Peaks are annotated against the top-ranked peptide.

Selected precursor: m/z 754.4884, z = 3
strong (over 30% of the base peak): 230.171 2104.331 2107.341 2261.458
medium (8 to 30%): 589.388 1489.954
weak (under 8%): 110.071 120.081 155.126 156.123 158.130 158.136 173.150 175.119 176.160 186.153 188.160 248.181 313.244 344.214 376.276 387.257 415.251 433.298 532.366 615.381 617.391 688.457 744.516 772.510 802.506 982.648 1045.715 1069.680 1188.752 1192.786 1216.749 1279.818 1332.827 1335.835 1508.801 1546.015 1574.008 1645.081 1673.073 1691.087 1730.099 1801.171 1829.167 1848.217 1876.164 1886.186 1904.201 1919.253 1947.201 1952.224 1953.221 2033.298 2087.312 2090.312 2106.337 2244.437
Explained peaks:
* 376.276 = y1
* 433.298 = y2
* 532.366 = y3
* 589.388 = y4
* 688.457 = y5
* 1045.715 = y6
* 1192.786 = y7
* 1279.818 = y8
* 1489.954 = y10
* 344.214 = b1
* 415.251 = b2
* 772.510 = b3
* 982.648 = b5
* 1069.680 = b6
* 1216.749 = b7
* 1574.008 = b8
* 1673.073 = b9
* 1730.099 = b10
* 1829.167 = b11
* 1886.186 = b12
* 387.257 = a2
* 744.516 = a3
* 1188.752 = a7
* 1546.015 = a8
* 1645.081 = a9
* 1801.171 = a11
* 2261.458 = prec
* 802.506 = PLSFK(tmt) internal
* 120.081 = immonium F
* 230.171 = intact tag
Match: (tmt)-NAK(tmt)PLSFK(tmt)VGVGK(tmt)
ID confidence: 0.99
Other candidates: none in contention
Chemical formula: C94[13C]16H185N21[15N]4O24; Mass error: -0.4 ppm; Intensity explained: 64%; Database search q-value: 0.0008; Organism: Homo sapiens; Residues whose order the peaks leave open: P4-L5

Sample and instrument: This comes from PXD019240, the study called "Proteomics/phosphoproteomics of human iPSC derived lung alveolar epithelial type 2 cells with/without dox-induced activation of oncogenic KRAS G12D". Species sampled: Homo sapiens. Recorded for this sample: strain: iPSC line with NKX2-1 GFP and SFTPC tdTomato reporters; material: iPSC-derived alveolar epithelial type 2 cells; genotype: doxycycline-inducible KRAS G12D in AAVS1; extract: whole proteome; tmt mix: doxycycline vs vehicle. Proteins were proteolysed with trypsin. Spectra from Q Exactive HF-X. Note that fragments of known charge are reported as if singly charged.